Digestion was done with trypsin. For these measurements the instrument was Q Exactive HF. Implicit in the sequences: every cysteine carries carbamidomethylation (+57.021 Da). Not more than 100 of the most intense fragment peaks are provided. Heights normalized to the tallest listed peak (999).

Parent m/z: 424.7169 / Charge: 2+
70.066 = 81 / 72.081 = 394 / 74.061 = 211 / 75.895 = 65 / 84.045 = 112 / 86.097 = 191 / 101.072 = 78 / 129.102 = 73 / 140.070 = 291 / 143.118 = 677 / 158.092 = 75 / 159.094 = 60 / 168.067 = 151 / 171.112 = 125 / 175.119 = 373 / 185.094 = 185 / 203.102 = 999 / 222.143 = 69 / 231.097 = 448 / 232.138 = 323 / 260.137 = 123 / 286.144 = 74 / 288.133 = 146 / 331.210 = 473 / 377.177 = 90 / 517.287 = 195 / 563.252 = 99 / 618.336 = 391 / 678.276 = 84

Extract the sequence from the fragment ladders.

Converting the precursor at m/z 424.7169 (2+) to neutral mass gives 847.419 Da.

The y ions, taken from the C-terminus, build up from water plus a proton (19.018):
y1 175.119: +156.101 = R
y2 232.138: +57.019 = G
y3 331.210: +99.072 = V
y4 517.287: +186.077 = W
y5 618.336: +101.049 = T
Gap between the last y ion and the whole peptide (MH+): 230.09 = a gap consistent with E + T, or M + V

From these steps alone: {230.09}TWVGR.

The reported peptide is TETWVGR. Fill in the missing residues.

TE accounts for the 230.09 gap (calc. 230.090).
The peptide's calculated mass is 847.419 Da.

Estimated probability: 99%
Marked peaks:
y1 +R	175.119
y2 +G	232.138
y3 +V	331.210
y4 +W	517.287
y5 +T	618.336
b2 +TE	231.097
y1-NH3	158.092
a1	74.061
a2	203.102
internal-TW	288.133
immonium V	72.081
immonium E-H2O	84.045
immonium W	159.094